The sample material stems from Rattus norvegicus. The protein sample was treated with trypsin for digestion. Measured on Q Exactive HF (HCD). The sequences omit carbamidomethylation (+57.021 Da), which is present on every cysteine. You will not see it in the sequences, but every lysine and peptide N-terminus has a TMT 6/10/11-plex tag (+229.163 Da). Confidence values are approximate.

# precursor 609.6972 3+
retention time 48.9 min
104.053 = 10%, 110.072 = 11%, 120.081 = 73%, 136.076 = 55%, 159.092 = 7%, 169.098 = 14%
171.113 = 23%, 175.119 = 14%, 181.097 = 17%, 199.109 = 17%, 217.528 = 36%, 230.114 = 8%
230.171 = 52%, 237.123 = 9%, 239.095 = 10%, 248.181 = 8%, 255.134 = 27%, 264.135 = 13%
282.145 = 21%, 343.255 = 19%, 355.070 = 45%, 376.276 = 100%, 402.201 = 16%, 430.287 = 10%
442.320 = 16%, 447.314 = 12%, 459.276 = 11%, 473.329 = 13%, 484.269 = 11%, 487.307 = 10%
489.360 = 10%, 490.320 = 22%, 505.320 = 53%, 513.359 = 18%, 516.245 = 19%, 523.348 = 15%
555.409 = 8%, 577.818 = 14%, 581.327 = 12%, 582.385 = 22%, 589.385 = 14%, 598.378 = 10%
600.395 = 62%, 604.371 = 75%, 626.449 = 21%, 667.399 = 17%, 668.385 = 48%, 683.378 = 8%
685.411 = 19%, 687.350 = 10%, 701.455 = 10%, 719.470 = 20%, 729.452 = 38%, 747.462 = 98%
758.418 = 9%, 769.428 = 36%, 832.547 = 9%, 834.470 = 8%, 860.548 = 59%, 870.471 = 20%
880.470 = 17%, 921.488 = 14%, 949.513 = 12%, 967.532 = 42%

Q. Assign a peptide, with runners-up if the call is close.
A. {"LVASFIPTTYEK": 0.99}

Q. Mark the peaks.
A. 376.276: y1, 747.462: b5, 120.081: F immonium, 600.395: b4, 860.548: b6, 136.076: Y immonium, 505.320: y2, 230.171: cleaved tag, 668.385: y3, 967.532: y6, 729.452: b5-18, 769.428: y4, 171.113: VA internal, 582.385: b4-18, 719.470: a5, 870.471: y5, 343.255: b1, 513.359: b3, 181.097: PT-18 internal, 199.109: PT internal, 442.320: b2, 949.513: y6-18, 484.269: y6(2+), 487.307: y2-18, 832.547: a6

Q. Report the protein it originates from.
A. Sphingomyelin phosphodiesterase 3 (Smpd3, O35049), residues 34 to 45.

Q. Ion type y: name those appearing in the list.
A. y1, y2, y3, y4, y5 and y6.